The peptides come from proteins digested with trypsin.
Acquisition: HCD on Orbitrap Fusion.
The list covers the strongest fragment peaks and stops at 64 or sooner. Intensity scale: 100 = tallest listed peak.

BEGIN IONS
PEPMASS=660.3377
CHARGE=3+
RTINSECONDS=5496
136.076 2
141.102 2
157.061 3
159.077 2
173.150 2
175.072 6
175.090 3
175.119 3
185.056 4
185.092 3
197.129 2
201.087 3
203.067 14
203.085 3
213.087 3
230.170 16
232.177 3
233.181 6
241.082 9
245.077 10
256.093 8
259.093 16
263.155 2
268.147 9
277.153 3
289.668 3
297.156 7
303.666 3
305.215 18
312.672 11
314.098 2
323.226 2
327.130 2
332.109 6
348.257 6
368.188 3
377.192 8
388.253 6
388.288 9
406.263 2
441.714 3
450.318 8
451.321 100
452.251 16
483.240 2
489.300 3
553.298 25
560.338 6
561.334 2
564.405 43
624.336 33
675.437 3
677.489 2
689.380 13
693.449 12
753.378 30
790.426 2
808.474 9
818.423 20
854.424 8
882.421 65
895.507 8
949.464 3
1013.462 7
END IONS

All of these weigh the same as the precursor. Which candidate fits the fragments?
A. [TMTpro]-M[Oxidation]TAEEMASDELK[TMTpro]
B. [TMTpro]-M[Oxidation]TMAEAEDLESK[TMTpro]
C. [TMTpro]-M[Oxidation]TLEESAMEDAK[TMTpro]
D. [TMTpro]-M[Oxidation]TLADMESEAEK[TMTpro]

It's A: [TMTpro]-M[Oxidation]TAEEMASDELK[TMTpro].

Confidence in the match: confident
Annotation:
451.321  y1 +K[TMTpro]
564.405  y2 +L
693.449  y3 +E
808.474  y4 +D
895.507  y5 +S
452.251  b1 +[TMTpro]-M[Oxidation]
553.298  b2 +T
624.336  b3 +A
753.378  b4 +E
882.421  b5 +E
1013.462  b6 +M
675.437  y3-18
489.300  b2-64
560.338  b3-64
689.380  b4-64
818.423  b5-64
949.464  b6-64
854.424  a5
159.077  internal-AS
175.072  internal-SD-28
175.090  internal-MA-28
185.056  internal-SD-18
201.087  internal-AE
203.067  internal-SD
203.085  internal-MA
241.082  internal-EE-18
245.077  internal-DE
259.093  internal-EE
314.098  internal-SDE-18
332.109  internal-SDE
305.215  tag ion